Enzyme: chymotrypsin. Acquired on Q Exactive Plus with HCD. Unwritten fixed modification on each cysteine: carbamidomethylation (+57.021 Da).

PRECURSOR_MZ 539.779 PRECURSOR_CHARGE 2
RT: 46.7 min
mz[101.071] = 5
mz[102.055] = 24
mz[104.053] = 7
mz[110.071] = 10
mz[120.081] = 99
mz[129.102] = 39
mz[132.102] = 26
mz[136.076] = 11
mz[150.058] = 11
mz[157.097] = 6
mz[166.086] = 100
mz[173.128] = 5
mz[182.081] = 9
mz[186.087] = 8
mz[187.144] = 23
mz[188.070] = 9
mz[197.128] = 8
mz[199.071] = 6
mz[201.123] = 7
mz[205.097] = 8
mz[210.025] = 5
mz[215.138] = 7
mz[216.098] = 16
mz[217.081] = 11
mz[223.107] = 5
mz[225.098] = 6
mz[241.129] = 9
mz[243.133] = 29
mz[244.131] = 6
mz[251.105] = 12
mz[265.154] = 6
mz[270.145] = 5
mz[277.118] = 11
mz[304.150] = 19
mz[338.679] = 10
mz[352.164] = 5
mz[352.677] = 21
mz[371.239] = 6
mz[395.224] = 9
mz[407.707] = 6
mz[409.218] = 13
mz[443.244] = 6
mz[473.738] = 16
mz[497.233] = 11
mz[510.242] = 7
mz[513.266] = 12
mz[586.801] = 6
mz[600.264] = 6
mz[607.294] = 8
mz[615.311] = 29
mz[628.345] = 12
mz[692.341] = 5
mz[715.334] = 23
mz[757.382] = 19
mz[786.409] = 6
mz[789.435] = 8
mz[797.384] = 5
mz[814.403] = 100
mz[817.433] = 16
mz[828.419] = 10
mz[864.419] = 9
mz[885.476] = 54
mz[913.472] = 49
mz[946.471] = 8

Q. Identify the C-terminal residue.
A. It is phenylalanine (F).

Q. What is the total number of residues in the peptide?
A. 9 amino acid residues.

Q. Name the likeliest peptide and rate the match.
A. TIRQEEGVF
P(correct): 99%

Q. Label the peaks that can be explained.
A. 101.071 Imm-Q; 102.055 Imm-E; 120.081 Imm-F; 129.102 int. GV-CO; 157.097 int. GV; 166.086 y1; 187.144 a2; 197.128 b2-H2O; 215.138 b2; 265.154 y2; 371.239 b3; 407.707 b7 2+; 628.345 b5; 757.382 b6; 786.409 a7; 797.384 b7-NH3; 814.403 b7; 864.419 y7; 885.476 a8; 913.472 b8

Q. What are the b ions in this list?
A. b2, b3, b5, b6, b7 and b8.

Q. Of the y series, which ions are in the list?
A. y1, y2 and y7.

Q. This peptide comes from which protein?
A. Mitochondrial outer membrane protein SLC25A46 (SLC25A46, Q96AG3), residues 375 to 383.